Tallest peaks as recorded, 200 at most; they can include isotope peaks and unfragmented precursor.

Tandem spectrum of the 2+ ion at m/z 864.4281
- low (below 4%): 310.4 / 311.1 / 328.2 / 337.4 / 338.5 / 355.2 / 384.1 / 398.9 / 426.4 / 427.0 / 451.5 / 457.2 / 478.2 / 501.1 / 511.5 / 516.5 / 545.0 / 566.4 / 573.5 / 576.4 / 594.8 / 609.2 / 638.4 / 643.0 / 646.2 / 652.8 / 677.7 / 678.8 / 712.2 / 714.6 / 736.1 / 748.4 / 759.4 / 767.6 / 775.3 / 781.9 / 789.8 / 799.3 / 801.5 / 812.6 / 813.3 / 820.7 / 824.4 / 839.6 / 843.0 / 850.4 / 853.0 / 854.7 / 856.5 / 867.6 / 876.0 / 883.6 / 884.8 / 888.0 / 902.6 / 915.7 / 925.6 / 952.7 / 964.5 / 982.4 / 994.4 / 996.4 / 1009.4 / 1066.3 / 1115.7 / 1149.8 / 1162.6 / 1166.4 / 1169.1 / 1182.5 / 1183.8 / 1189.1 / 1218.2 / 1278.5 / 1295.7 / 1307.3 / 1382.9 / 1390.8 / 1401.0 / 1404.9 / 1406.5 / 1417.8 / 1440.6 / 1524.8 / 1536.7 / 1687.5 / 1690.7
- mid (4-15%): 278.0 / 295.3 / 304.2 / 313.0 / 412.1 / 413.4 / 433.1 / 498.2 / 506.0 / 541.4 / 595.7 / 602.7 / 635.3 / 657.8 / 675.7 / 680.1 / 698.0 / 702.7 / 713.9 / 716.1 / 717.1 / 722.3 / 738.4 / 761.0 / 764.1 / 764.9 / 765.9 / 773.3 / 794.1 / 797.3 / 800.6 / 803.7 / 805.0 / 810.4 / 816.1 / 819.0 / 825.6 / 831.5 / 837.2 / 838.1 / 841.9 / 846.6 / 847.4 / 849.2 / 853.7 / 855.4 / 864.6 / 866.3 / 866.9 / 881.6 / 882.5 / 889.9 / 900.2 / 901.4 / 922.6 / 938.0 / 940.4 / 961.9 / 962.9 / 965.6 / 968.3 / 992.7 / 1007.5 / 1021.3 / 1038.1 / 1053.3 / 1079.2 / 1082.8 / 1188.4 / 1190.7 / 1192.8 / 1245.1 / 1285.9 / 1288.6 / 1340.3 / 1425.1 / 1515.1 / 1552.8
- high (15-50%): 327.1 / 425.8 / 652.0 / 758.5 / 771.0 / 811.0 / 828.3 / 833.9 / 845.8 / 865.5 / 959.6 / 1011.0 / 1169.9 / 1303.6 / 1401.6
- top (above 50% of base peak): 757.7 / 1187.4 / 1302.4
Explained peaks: 304.2 y2 +ER, 433.1 y3 +E, 1187.4 y10, 1302.4 y11 +D, 652.0 y11 2+, 1401.6 y12 +V, 757.7 y13 2+ +L, 327.1 b3 +NVL, 541.4 b5 +VD, 1053.3 b10, 1182.5 b11 +E, 748.4 b7-H2O, 1536.7 b14-NH3, 855.4 precursor-H2O 2+, 1188.4 y10 isotope, 1303.6 y11 isotope
Proposed peptide: NVLVDPQTGEELEER
Assignment confidence: 99%
Chemical formula: C72H118N20O29
Mass error: +2.5 ppm
Intensity explained: 32%
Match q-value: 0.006
From protein: Glu/Leu/Phe/Val dehydrogenase (CPZ25_019405, A0A4P9CF56)
Residues: 259-273
Species: Eubacterium maltosivorans
Peptide ends: one end was not made by the enzyme
Residues the ladder does not order: N1-V2, P6-E10, E14-R15

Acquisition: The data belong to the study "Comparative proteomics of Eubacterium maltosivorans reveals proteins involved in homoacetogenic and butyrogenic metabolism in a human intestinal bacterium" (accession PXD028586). The sample originates from Eubacterium maltosivorans. Eubacterium maltosivorans, a human intestinal acetogen, was grown on lactate plus acetate, on H2/CO2, or on glucose to find proteins involved in lactate use and in the Wood-Ljungdahl pathway. Cell proteomes from each growth condition (three biological replicates each) were compared. The sample: material: cells; time: late exponential phase. The peptides come from proteins digested with trypsin. Acquisition details: instrument LTQ Orbitrap, fragmentation CID. Fragment masses are of low resolution, good to about 0.5 m/z.